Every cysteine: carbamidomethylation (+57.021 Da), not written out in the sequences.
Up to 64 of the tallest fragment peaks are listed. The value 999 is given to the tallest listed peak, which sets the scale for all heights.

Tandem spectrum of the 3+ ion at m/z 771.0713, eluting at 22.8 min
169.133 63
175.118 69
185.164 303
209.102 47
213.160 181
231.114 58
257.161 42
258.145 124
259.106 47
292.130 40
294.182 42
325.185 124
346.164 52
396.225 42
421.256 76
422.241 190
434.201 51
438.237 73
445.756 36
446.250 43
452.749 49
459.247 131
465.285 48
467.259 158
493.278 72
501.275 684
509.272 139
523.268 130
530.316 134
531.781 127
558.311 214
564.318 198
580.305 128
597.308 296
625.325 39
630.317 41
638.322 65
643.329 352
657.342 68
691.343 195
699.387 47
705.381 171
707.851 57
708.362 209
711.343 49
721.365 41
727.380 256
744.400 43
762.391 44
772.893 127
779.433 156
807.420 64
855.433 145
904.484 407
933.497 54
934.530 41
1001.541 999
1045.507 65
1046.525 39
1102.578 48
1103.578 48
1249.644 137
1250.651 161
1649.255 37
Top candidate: VLAHHFGK(+43.01)EFTPPVQAAYQK
Probability correct: 95%
Modifications: carbamylation on K8; Calculated monoisotopic mass: 2310.1909 Da; Error: +0.5 ppm; Intensity explained: 72%; Bonds covered: 15 of 19; Taxon: Homo sapiens; Observed mass: 2310.192 Da; Stretches of unproven order: V1-L2, A3-H4, Y18-K20
Peaks accounted for: {"185.164": "a2", "209.102": "int. AH", "213.160": "b2", "257.161": "y2-H2O", "258.145": "y2-NH3", "292.130": "int. YQ", "294.182": "int. PPV", "325.185": "int. PVQ", "346.164": "int. AHH", "396.225": "int. PVQA", "421.256": "b4", "422.241": "int. PPVQ", "434.201": "int. QAAY", "438.237": "y3", "452.749": "y8(2+)", "459.247": "int. LAHH", "467.259": "b8(2+)", "493.278": "int. PPVQA", "501.275": "y9(2+)", "509.272": "y4", "523.268": "b9-NH3(2+)", "530.316": "a5", "531.781": "b9(2+)", "558.311": "b5", "580.305": "y5", "625.325": "y11(2+)", "691.343": "y6-NH3", "705.381": "b6", "708.362": "y6", "744.400": "b7-H2O", "762.391": "b7", "807.420": "y7", "904.484": "y8", "933.497": "b8", "1001.541": "y9", "1045.507": "b9-NH3", "1102.578": "y10", "1103.578": "y10 isotope", "1249.644": "y11", "1250.651": "y11 isotope"}

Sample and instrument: Species: Homo sapiens. Conditions of this sample: material: lung tissue; clinical group: adjacent non-tumor lung; method: label-free LC-MS/MS, Q Exactive, basic reversed-phase fractionation; fraction: bRPLC fraction 09. Fragmentation by HCD.